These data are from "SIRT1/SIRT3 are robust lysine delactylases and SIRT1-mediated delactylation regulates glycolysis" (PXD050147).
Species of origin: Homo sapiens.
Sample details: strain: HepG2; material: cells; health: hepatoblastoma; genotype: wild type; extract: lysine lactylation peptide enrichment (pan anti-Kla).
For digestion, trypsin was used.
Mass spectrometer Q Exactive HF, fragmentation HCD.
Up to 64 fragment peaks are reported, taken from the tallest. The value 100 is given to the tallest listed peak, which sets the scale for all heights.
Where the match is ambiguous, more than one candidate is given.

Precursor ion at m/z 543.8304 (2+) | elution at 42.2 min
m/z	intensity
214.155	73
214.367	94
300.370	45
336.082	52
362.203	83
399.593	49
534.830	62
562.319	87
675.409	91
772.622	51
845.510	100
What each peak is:
362.203 → y3 +TNK
562.319 → y4 +K[Lactyl]
675.409 → y5 +I
845.510 → y7 +GI
214.155 → a2
534.830 → precursor-H2O 2+
Top hit: QIGIIK[Lactyl]TNK
Conf.: 90%
Modified residues: lactylation on K6
Chemical formula: C48H87N13O15
Error: +1.6 ppm
Matched intensity: 63%
Bond coverage: 4 of 8
Observed mass: 1085.646 Da
Residues the ladder does not order: Q1-I2, G3-I4, T7-K9